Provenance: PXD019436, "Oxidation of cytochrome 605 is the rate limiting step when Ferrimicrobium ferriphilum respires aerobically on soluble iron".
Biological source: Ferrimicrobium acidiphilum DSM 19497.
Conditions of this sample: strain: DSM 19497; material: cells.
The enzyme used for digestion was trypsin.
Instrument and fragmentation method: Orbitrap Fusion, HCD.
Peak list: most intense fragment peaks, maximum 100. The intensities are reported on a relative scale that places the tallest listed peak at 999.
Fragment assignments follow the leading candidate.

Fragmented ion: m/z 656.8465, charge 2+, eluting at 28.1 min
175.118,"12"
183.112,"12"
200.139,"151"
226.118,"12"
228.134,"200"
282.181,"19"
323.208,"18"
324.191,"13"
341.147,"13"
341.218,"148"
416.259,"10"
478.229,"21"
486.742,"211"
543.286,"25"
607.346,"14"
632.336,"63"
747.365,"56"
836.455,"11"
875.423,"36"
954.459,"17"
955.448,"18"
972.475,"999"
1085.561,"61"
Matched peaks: {"175.118": "y1", "200.139": "a2", "226.118": "int(PQ)", "228.134": "b2", "323.208": "b3-H2O", "324.191": "b3-NH3", "341.147": "int(PQD)", "341.218": "b3", "416.259": "y3", "478.229": "y8-NH3^2+", "486.742": "y8^2+", "543.286": "y9^2+", "632.336": "y5", "747.365": "y6", "875.423": "y7", "954.459": "y8-H2O", "955.448": "y8-NH3", "972.475": "y8", "1085.561": "y9"}
Suggested sequence: NLIPQDSEQLR
Assignment confidence: confident
Mods: none; Error: +0.1 ppm; Backbone bonds with an ion: 7 of 10; From protein: N-acyltransferase YncA (yncA, A0A0D8FWP6); Position in protein: 14-24; Protein's organism: Ferrimicrobium acidiphilum; Observed mass: 1311.678 Da